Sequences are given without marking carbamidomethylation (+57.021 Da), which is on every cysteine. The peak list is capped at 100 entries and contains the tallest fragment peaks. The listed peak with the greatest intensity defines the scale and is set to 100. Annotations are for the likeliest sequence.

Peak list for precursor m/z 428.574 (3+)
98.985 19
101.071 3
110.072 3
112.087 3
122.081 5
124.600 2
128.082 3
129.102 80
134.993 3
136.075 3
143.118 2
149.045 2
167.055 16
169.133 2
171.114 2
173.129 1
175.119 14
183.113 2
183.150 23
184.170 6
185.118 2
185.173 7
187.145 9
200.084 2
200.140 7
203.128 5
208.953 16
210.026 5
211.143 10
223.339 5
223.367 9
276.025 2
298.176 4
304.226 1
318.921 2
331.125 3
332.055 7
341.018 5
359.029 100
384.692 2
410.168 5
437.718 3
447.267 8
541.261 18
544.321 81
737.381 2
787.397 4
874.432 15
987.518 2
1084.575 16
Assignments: 101.071: Imm-Q | 112.087: Imm-R-NH3 | 175.119: y1 | 183.113: b2-NH3 | 200.140: b2 | 298.176: PLS internal | 331.125: SQD internal | 437.718: y8(2+) | 447.267: y4 | 541.261: PLSQD internal | 544.321: y5 | 874.432: y8 | 987.518: y9 | 1084.575: y10
Suggested sequence: AKPLSQDPGSKR
Conf.: 0.99
Competing matches: nothing close
PTMs: none
Calculated mass: 1282.6993 Da
Share of listed intensity explained: 32%
Backbone bonds with an ion: 6 of 11
From protein: tRNA (guanine-N(7)-)-methyltransferase (TRM8, Q12009)
Organism: Saccharomyces cerevisiae
Stretches of unproven order: A1-K2, S5-D7, G9-K11

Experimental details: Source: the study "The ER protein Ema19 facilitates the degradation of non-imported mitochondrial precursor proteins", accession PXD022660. Species in the dataset: Chlamydomonas reinhardtii and Saccharomyces cerevisiae. The sample: material: cell lysate; medium: full medium with 2% glucose; extract: GFP-Trap co-immunoprecipitation, on-bead tryptic digest. The digest was prepared with trypsin. Measurements were performed with Q Exactive HF as the instrument. Note that fragments of known charge are reported as if singly charged.